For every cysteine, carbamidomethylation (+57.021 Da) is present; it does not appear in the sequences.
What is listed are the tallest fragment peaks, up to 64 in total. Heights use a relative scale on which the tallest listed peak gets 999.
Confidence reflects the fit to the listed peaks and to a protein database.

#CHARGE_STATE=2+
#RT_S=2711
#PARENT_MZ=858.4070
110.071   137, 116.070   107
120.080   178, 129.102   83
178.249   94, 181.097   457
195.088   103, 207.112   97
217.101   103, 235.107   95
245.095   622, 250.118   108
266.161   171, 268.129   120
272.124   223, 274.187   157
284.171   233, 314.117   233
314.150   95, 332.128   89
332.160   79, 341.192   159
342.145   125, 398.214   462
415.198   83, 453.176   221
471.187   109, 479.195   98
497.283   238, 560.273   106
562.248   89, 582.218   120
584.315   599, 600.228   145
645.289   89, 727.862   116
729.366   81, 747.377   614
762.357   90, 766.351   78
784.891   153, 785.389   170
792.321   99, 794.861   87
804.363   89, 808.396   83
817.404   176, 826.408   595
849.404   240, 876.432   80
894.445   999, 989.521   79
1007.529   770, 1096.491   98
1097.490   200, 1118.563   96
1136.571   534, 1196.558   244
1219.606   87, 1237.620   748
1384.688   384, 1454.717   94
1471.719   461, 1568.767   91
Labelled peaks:
284.17 y2
341.19 y3
398.21 y4
497.28 y5
584.32 y6
747.38 y7
894.45 y8
1007.53 y9
1136.57 y10
1237.62 y11
1384.69 y12
1471.72 y13
1568.77 y14
784.89 y14^2
245.10 b2
332.13 b3
479.20 b4
129.10 y1-H2O
266.16 y2-H2O
729.37 y7-H2O
876.43 y8-H2O
989.52 y9-H2O
1118.56 y10-H2O
560.27 y10-NH3^2
1219.61 y11-H2O
181.10 b2-CH4SO
268.13 b3-CH4SO
314.12 b3-H2O
415.20 b4-CH4SO
645.29 b6-CH4SO
804.36 b7-H2O
217.10 a2
826.41 parent-CH4SO^2
849.40 parent-H2O^2
195.09 int(GH)
207.11 int(SF-CO)
235.11 int(SF)
314.15 int(PSF-H2O)
332.16 int(PSF)
562.25 int(PSFTE)
110.07 H immonium
120.08 F immonium
785.39 y14^2 isotope
Top candidate: M(ox)PSFTELFYSVGGHK (high)
Modifications: oxidation on M1
Error: -1.8 ppm
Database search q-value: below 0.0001
Neutral mass: 1714.799 Da
Stretches of unproven order: H14-K15

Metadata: Species sampled: Prevotella intermedia ATCC 25611 = DSM 20706. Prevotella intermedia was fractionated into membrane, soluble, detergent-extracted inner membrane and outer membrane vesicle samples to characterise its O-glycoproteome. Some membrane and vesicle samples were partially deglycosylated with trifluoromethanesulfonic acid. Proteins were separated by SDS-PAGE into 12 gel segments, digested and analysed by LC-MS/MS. Enzymatic digestion was performed using trypsin. The data come from Orbitrap Fusion Lumos.